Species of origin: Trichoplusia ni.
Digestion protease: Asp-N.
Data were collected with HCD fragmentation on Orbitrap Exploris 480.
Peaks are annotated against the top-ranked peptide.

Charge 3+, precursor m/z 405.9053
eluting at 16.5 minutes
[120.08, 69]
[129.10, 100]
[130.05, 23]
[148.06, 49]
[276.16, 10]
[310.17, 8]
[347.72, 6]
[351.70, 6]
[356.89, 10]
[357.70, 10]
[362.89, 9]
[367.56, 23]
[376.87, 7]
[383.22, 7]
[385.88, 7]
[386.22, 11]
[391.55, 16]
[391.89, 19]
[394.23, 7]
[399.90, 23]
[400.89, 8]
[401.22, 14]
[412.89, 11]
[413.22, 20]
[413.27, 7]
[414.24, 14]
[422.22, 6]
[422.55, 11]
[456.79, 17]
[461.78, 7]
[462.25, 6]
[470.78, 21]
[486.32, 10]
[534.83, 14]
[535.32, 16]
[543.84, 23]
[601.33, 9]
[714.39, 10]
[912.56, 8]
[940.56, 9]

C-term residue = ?
E = glutamate.

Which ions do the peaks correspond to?
148.06 (y1), 276.16 (y2), 486.32 (y8²⁺), 367.56 (y9³⁺), 714.39 (b6), 357.70 (b6²⁺), 414.24 (b7²⁺), 940.56 (b8), 470.78 (b8²⁺), 534.83 (b9²⁺), 130.05 (y1-H2O), 461.78 (b8-H2O²⁺), 912.56 (a8), 399.90 (prec-H2O³⁺)

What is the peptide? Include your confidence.
DERKGKLLKE
Match probability: 99%